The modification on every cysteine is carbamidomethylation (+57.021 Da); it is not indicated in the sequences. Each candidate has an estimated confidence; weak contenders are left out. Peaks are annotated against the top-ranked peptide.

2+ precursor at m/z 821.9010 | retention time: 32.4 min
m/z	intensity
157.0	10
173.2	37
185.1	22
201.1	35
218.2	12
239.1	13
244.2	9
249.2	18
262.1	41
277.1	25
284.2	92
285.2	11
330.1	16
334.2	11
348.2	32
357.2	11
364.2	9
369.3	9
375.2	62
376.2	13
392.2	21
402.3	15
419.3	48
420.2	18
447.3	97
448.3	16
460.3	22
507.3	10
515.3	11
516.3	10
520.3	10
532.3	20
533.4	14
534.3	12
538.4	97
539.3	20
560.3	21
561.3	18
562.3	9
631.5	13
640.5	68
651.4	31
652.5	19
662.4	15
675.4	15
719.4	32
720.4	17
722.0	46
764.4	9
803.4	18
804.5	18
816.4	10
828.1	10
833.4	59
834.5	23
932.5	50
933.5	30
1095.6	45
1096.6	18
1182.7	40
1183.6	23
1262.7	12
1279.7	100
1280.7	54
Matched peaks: y2+ +AK (218.2), y4+ +LE (460.3), y6+ +SD (662.4), y7+ +G (719.4), y8+ +N (833.4), y9+ +V (932.5), y10+ +Y (1095.6), y11+ +S (1182.7), y12+ +P (1279.7), y12++ (640.5), y13++ +Y (722.0), b2+ +SL (201.1), b3+ +Y (364.2), y8-NH3+ (816.4), y12-NH3+ (1262.7), a2+ (173.2), a5+ (520.3), y7+ isotope (720.4), y8+ isotope (834.5), y9+ isotope (933.5), y10+ isotope (1096.6), y12+ isotope (1280.7)
Assignment: SLYPSYVNGSDLEAK [near certain]
Theoretical neutral mass: 1641.7886 Da
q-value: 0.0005
Precursor neutral mass: 1641.787 Da

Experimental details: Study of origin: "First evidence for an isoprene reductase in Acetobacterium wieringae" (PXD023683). The sample: organism: enrichment culture (Acetobacterium wieringae and Comamonas sp.); material: cells; medium: H2/bicarbonate minimal medium; treatment: isoprene; time: 10 days. Proteolysis: trypsin. Note that the data were acquired on Orbitrap Fusion Lumos with HCD fragmentation. Fragments were measured at unit resolution, so match them within 0.5 m/z.